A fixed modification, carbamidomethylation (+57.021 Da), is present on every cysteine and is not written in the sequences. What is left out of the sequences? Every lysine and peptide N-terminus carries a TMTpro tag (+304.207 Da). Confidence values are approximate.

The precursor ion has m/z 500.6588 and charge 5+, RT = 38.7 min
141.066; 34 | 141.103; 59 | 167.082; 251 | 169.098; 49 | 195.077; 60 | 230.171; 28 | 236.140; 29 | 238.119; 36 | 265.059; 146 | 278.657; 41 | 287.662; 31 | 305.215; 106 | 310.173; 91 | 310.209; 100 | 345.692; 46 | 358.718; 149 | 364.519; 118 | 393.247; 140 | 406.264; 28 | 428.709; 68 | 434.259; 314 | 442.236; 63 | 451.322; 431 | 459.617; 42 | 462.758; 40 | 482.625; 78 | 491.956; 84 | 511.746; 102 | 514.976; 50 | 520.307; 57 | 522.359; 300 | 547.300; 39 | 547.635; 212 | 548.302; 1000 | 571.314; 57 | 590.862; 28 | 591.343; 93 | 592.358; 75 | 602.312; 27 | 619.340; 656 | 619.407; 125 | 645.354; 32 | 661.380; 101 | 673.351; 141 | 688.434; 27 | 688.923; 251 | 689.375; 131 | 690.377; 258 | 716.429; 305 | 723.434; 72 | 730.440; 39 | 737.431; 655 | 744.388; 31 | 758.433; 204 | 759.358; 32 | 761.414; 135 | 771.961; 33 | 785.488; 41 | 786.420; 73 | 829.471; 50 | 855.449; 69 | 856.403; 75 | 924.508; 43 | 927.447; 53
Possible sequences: {"ENAAAPS(+79.97)PVRAPAPS(+79.97)PAK": "99%"}
Modified residues: phosphorylation on S7 and phosphorylation on S15
Molecular formula: C91[13C]14H175N25[15N]4O36P2
Precursor mass error: -0.2 ppm
Bonds covered: 9 of 17
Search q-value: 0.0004
Neutral mass: 2498.258 Da
Order not fixed by the main ion series: P6-A13, P14-S15
Peak identities: y1 at 451.322, y2 at 522.359, y3 at 619.407, y3^2 at 310.209, y5^2 at 442.236, b1 at 434.259, b2 at 548.302, b3 at 619.340, b4 at 690.377, b5 at 761.414, y4-H3PO4 at 688.434, y5-H3PO4 at 785.488, y5-H3PO4^2 at 393.247, y9-H3PO4^2 at 590.862, y11-H3PO4^2 at 688.923, b3-NH3 at 602.312, b4-NH3 at 673.351, b5-NH3 at 744.388, a1 at 406.264, a2 at 520.307, a3 at 591.343, internal-AP-CO at 141.103, internal-AP at 169.098, internal-PS(+79.97) at 265.059, internal-PVRAPA at 592.358, intact tag at 305.215

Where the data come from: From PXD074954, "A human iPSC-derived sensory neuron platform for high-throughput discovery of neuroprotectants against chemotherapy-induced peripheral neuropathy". Derived from Homo sapiens. Recorded for this sample: run type: fraction series; extract: Fe-NTA phosphopeptide enrichment; fraction: 21. Proteolysis was carried out with trypsin. The peptide ions were fragmented by HCD; the mass spectrometer was Orbitrap Ascend.